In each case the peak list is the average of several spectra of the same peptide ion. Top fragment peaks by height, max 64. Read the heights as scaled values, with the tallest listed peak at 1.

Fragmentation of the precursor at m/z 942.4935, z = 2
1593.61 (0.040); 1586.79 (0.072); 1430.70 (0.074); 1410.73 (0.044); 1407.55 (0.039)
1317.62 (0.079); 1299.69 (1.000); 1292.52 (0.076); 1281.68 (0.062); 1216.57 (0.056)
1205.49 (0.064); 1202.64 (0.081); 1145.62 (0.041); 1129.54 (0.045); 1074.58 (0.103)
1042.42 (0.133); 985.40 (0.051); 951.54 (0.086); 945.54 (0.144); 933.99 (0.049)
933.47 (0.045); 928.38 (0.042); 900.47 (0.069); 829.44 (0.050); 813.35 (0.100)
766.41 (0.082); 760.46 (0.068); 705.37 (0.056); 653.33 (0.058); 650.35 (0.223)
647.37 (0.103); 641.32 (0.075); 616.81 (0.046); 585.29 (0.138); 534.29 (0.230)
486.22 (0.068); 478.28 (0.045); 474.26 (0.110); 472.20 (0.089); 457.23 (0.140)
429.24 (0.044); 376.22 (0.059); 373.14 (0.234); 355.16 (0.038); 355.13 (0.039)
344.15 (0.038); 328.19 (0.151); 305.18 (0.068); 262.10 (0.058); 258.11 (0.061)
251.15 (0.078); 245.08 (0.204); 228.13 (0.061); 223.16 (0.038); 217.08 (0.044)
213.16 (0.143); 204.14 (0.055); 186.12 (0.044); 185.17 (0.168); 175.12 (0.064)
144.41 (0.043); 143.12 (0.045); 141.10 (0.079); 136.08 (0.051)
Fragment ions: y1 +R 175.12 | y9 951.54 | b2 +HL 251.15 | a2 223.16 | precursor-NH3(2+) 933.99 | imm Y 136.08
Plausible peptides:
* HLIYSTSMPPAQAQALR: 90%
Molecular formula: C83H134N24O24S
Backbone bonds with an ion: 3 of 16
Protein match: 8-amino-7-oxononanoate synthase (bioF, P12998)
Taxon: Escherichia coli

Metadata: In terms of species, the sample is from Escherichia coli. Fragment ions were generated by HCD.